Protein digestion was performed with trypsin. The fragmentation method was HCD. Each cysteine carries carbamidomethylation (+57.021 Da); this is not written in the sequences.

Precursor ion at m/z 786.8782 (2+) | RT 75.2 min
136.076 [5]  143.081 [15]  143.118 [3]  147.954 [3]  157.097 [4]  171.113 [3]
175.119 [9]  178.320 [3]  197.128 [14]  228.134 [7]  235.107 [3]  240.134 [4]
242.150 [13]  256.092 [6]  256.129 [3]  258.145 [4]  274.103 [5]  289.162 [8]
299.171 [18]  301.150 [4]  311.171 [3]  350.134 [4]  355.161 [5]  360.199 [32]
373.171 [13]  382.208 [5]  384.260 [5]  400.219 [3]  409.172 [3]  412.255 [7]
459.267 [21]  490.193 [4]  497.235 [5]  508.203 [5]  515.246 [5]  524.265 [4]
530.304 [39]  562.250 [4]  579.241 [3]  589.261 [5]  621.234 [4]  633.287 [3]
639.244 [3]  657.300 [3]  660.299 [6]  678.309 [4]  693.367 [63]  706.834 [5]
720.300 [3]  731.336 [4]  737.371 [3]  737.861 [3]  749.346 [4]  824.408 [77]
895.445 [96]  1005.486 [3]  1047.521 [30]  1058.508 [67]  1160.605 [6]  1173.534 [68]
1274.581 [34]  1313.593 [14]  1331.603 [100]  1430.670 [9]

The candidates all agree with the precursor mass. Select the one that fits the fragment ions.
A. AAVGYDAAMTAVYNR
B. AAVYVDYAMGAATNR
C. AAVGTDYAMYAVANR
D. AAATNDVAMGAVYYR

Option: C; peptide: AAVGTDYAMYAVANR. Number of matched b and y ions: 8 for A, 6 for B, 20 for C and 3 for D.

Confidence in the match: almost certain
Annotated peaks:
m/z 1331.603: y12
m/z 895.445: y8
m/z 824.408: y7
m/z 1173.534: y10
m/z 1058.508: y9
m/z 693.367: y6
m/z 530.304: y5
m/z 1274.581: y11
m/z 360.199: y3
m/z 459.267: y4
m/z 299.171: b4
m/z 143.081: b2
m/z 1313.593: y12-H2O
m/z 242.150: b3
m/z 373.171: int(VGTD)
m/z 1430.670: y13
m/z 175.119: y1
m/z 289.162: y2
m/z 228.134: int(AVG)
m/z 256.092: int(GTD-H2O)
m/z 660.299: b7-H2O
m/z 515.246: b6
m/z 497.235: b6-H2O
m/z 706.834: y13-H2O++
m/z 136.076: immonium Y
m/z 382.208: b5-H2O
m/z 274.103: int(GTD)
m/z 157.097: int(VG)
m/z 240.134: int(VGT-H2O)
m/z 678.309: b7
m/z 350.134: int(DYA)
m/z 749.346: b8
m/z 731.336: b8-H2O
m/z 258.145: int(VGT)
m/z 400.219: b5
m/z 171.113: int(AV)
m/z 143.118: int(AV-CO)
m/z 657.300: y12-H2O++
m/z 235.107: int(YA)